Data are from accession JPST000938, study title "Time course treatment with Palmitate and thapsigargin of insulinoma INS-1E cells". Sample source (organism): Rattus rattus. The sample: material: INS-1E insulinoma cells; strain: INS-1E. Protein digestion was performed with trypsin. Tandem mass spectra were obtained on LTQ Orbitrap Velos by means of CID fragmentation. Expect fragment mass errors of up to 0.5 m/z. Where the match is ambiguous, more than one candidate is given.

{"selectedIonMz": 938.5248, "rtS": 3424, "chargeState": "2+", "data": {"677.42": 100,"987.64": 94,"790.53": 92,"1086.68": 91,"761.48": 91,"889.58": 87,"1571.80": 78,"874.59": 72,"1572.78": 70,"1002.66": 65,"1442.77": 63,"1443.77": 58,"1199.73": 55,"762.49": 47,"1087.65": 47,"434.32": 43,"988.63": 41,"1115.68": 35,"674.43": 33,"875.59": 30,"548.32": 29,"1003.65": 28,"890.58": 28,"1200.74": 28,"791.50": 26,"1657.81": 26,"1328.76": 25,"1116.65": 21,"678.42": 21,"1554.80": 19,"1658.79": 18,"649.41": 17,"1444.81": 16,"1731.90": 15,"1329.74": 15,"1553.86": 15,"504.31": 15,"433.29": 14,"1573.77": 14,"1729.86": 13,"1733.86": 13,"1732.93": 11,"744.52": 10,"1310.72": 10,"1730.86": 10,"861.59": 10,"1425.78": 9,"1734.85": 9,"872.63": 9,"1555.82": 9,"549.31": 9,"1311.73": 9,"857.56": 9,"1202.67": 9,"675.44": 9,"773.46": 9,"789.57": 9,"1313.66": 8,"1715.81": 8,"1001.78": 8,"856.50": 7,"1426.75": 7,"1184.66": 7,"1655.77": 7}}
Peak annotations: 433.29 y4; 434.32 b1; 504.31 y5; 548.32 b2; 549.31 b2 M+1; 649.41 a3; 674.43 y7; 675.44 y7 M+1; 677.42 b3; 678.42 b3 M+1; 744.52 y8-17; 761.48 y8; 762.49 y8 M+1; 773.46 b4-17; 790.53 b4; 791.50 b4 M+1; 856.50 y9-18; 857.56 y9-17; 861.59 a5; 872.63 b5-17; 874.59 y9; 875.59 y9 M+1; 889.58 b5; 890.58 b5 M+1; 987.64 y10; 988.63 y10 M+1; 1002.66 b6; 1003.65 b6 M+1; 1086.68 y11; 1087.65 y11 M+1; 1115.68 b7; 1116.65 b7 M+1; 1184.66 b8-18; 1199.73 y12; 1200.74 y12 M+1; 1202.67 b8; 1310.72 y13-18; 1311.73 y13-18 M+1; 1328.76 y13; 1329.74 y13 M+1; 1425.78 y14-17 or b11-18; 1442.77 y14; 1443.77 y14 M+1
Ranking:
* [iTRAQ8plex]-ENEIVLLSGLASGNR	99%
Precursor error: -1.0 ppm
Bond coverage: 10 of 14
Precursor neutral mass: 1875.035 Da